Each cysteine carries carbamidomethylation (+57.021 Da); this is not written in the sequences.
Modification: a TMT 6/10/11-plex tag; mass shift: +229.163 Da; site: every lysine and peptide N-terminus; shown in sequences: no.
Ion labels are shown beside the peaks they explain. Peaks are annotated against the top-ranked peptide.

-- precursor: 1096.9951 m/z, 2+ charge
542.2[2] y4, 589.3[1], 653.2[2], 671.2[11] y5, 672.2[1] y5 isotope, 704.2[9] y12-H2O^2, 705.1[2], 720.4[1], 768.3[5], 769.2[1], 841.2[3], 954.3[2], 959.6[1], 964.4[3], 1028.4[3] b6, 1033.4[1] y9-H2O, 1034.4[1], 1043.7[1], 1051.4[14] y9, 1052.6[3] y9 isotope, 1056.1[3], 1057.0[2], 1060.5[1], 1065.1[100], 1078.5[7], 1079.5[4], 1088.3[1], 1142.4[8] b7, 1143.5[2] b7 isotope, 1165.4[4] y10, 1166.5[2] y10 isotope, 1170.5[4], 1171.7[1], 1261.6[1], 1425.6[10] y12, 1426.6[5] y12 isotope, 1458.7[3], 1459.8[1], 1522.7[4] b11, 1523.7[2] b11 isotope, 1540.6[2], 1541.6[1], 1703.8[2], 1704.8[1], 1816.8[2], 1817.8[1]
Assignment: M[+15.9949]LYDMENPPADEYFGR
Match probability: 99%
Could also be: n/a
Modifications: oxidation on M1
Error: -0.0 ppm
Matched intensity: 34%
Bonds covered: 5 of 15
Source protein: Lipoma-preferred partner (LPP, Q93052)
Species: Homo sapiens
Neutral mass: 2191.976 Da
Order not shown by the fragments: M1-D4, M5-E6, P8-D11, Y13-R16

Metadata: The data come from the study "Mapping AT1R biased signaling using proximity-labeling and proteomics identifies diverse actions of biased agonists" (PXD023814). The sample under study is from Homo sapiens. Conditions of this sample: material: cells (streptavidin-enriched proximity-labeled proteins); genotype: doxycycline-inducible AT1R-APEX overexpression; extract: biotin-streptavidin enrichment; method: TMT multiplexed labeling, Orbitrap. Cleavage enzyme: trypsin. Fragmentation used: CID. Low-resolution MS/MS; allow 0.5 m/z on fragment masses.